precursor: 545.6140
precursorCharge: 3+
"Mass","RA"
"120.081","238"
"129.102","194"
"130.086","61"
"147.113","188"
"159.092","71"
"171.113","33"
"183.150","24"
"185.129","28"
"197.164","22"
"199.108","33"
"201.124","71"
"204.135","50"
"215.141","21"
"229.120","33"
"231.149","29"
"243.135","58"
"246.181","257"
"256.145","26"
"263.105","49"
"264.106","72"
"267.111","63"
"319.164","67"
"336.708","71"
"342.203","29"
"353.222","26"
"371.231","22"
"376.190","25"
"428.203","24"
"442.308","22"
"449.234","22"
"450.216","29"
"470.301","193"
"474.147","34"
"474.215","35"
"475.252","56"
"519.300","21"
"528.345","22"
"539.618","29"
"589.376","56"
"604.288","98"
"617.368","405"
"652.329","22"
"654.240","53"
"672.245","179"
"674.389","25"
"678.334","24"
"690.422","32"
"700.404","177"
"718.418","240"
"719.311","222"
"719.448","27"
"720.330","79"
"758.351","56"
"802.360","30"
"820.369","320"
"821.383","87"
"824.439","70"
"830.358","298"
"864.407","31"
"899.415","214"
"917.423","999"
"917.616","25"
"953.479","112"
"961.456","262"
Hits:
1. KLEVFTPTDENDVK | 0.99
Modified residues: none
Chemical formula: C72H115N17O26
Theoretical neutral mass: 1633.8199 Da
Precursor error: +0.2 ppm
Matched intensity: 66%
Bonds covered: 8 of 13
Measured neutral mass: 1633.820 Da
Peaks accounted for: y(1) +K 147.113; y(2) +V 246.181; y(4) +ND 475.252; y(7) +TDE 820.369; y(8) +P 917.423; b(3) +KLE 371.231; b(4) +V 470.301; b(5) +F 617.368; b(6) +T 718.418; y(1)-H2O 129.102; y(1)-NH3 130.086; y(7)-H2O 802.360; y(8)-H2O 899.415; b(3)-H2O 353.222; b(6)-H2O 700.404; a(5) 589.376; a(6) 690.422; p-H2O+++ 539.618; TP-CO internal 171.113; TP internal 199.108; EV-CO internal 201.124; LE-CO internal 215.141; EV internal 229.120; LE internal 243.135; LEV internal 342.203; EVF internal 376.190; DEND internal 474.147; PTDEND internal 672.245; imm F 120.081

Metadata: Species listed for the study: Spodoptera frugiperda and Trichoplusia ni. Sample details: strain: High Five; material: cells; extract: tryptic peptides, high pH reversed-phase prefractionated; method: MaxQuant Andromeda peak list, HCD FTMS. The proteins had been digested by trypsin. Charge deconvolution was applied to those fragments whose charge was readable.